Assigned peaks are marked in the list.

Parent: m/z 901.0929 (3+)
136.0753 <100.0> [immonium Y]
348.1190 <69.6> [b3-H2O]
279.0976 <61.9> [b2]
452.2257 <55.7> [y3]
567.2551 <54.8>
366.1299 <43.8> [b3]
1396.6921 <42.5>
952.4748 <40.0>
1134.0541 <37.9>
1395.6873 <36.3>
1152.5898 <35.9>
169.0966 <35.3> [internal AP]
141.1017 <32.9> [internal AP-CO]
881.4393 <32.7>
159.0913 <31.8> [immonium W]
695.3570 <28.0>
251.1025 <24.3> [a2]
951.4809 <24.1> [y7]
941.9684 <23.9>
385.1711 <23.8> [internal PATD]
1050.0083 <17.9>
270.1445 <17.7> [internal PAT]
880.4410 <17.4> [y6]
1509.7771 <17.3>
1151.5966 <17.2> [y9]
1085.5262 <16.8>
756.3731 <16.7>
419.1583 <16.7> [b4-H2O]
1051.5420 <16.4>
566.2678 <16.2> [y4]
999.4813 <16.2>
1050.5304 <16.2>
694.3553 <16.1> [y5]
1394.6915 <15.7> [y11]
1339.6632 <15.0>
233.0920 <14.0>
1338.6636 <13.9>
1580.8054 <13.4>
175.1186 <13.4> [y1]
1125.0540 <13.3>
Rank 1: YDSAPATDGSGTALGWTVAWKNNYR
How sure: 0.90
PTMs: none
Monoisotopic mass: 2700.2568 Da
Precursor mass error: +0.0 ppm
Intensity explained: 55%
Bonds covered: 10 of 24
Neutral mass: 2700.257 Da
Stretches of unproven order: Y1-D2, A4-L14, G15-W16, T17-V18, N23-Y24

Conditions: The sample was prepared from Mus musculus. Sample details: material: keratinocytes; genotype: Cre-inducible TurboID-MAP3K1 transgenic. Digestion enzyme: trypsin. Spectra were recorded on Orbitrap Eclipse using HCD fragmentation.